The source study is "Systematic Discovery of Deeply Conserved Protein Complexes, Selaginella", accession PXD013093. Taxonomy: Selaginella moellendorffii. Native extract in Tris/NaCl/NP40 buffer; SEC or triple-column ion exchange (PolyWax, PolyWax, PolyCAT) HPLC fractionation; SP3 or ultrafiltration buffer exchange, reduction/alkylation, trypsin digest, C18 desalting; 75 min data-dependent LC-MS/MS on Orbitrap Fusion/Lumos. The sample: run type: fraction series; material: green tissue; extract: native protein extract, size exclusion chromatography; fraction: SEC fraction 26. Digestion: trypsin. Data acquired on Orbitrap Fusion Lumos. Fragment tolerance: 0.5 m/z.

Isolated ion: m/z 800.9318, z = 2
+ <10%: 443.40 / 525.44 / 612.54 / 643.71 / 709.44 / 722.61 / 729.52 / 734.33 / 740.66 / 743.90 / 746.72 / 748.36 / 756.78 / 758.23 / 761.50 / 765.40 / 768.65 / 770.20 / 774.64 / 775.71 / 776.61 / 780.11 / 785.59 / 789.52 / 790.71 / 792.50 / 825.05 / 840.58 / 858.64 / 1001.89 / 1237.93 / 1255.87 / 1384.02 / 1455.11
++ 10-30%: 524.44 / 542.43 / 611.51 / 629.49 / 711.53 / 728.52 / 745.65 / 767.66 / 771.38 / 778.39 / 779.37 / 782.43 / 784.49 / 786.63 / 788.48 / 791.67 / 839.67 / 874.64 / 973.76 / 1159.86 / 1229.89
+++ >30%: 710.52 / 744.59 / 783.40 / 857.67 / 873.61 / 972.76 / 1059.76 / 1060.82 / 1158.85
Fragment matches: 744.59 y7+, 873.61 y8+, 972.76 y9+, 1059.76 y10+, 1158.85 y11+, 1229.89 y12+, 443.40 b5+, 542.43 b6+, 629.49 b7+, 728.52 b8+, 857.67 b9+, 1255.87 b13+, 524.44 b6-H2O+, 611.51 b7-H2O+, 710.52 b8-H2O+, 839.67 b9-H2O+, 1237.93 b13-H2O+, 729.52 b8+ M+1, 745.65 y7+ M+1, 858.64 b9+ M+1, 874.64 y8+ M+1, 973.76 y9+ M+1, 1060.82 y10+ M+1, 1159.86 y11+ M+1
Sequence: ATQAAVSVEPSTLQAK
Conf.: confident
Formula: C68H117N19O25
Monoisotopic mass: 1599.8468 Da
Precursor error: +1.4 ppm
Intensity explained: 66%
Specificity: one end was not made by the enzyme
Order not shown by the fragments: A1-A4, P10-L13, Q14-K16